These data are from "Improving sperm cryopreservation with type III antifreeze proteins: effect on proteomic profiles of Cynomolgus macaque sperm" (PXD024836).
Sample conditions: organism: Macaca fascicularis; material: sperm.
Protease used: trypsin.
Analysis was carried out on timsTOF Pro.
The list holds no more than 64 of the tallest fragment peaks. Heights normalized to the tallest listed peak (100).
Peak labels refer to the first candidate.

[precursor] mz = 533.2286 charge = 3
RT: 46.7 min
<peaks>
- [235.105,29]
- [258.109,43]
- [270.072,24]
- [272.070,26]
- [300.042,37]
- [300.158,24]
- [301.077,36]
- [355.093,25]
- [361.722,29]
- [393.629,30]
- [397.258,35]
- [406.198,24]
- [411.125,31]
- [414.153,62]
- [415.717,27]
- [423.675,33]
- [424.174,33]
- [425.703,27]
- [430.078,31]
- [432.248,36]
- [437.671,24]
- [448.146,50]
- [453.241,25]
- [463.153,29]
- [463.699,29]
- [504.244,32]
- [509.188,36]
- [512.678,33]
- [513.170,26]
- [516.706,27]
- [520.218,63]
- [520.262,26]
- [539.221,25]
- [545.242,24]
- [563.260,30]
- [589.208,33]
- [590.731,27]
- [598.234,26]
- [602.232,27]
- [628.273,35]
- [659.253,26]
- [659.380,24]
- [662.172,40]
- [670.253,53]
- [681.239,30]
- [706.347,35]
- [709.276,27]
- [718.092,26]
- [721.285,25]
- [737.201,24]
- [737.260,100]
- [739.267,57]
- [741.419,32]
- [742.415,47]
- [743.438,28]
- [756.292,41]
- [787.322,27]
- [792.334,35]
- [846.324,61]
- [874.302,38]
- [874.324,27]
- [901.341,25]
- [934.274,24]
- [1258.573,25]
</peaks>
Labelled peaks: none made
Top candidate: none found
Precursor neutral mass: 1596.664 Da